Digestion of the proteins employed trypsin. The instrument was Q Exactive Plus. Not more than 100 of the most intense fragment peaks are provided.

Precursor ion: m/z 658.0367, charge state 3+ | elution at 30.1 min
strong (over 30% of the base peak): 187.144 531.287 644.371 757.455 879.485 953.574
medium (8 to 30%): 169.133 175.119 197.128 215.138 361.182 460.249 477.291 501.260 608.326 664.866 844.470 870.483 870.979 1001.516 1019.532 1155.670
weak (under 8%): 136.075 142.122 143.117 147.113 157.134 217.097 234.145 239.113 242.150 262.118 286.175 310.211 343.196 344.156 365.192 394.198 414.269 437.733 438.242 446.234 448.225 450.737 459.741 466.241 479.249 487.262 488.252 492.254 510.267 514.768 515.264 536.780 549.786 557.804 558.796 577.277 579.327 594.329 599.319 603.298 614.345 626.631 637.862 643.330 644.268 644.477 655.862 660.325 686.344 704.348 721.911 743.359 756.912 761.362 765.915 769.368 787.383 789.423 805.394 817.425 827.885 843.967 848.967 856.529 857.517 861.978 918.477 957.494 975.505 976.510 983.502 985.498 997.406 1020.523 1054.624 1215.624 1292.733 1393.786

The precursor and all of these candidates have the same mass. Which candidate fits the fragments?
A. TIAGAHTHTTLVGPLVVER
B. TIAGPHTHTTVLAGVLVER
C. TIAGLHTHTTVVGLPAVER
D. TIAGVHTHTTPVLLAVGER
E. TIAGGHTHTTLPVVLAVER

D
Ion matches (b and y): 6 for A, 8 for B, 6 for C, 28 for D and 6 for E.

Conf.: 99%
Interpreted peaks: 175.119 -> y1; 187.144 -> a2; 197.128 -> b2-H2O; 215.138 -> b2; 239.113 -> int. HT; 242.150 -> int. IAG; 286.175 -> b3; 310.211 -> int. PVL; 343.196 -> b4; 344.156 -> y3-NH3; 361.182 -> y3; 365.192 -> int. AGVH; 450.737 -> b9-H2O++; 459.741 -> b9++; 460.249 -> y4; 477.291 -> y9++; 501.260 -> b10-H2O++; 510.267 -> b10++; 531.287 -> y5; 549.786 -> b11-H2O++; 558.796 -> b11++; 579.327 -> b6; 599.319 -> b12-H2O++; 608.326 -> b12++; 637.862 -> y12-H2O++; 644.371 -> y6; 655.862 -> b13-H2O++; 664.866 -> b13++; 756.912 -> y14-H2O++; 757.455 -> y7; 765.915 -> y14++; 817.425 -> b8; 843.967 -> y16++; 844.470 -> y16++ isotope; 856.529 -> y8; 870.483 -> y17-H2O++; 870.979 -> y17-NH3++; 879.485 -> y17++; 918.477 -> b9; 953.574 -> y9; 1001.516 -> b10-H2O; 1019.532 -> b10; 1054.624 -> y10; 1155.670 -> y11; 1292.733 -> y12; 1393.786 -> y13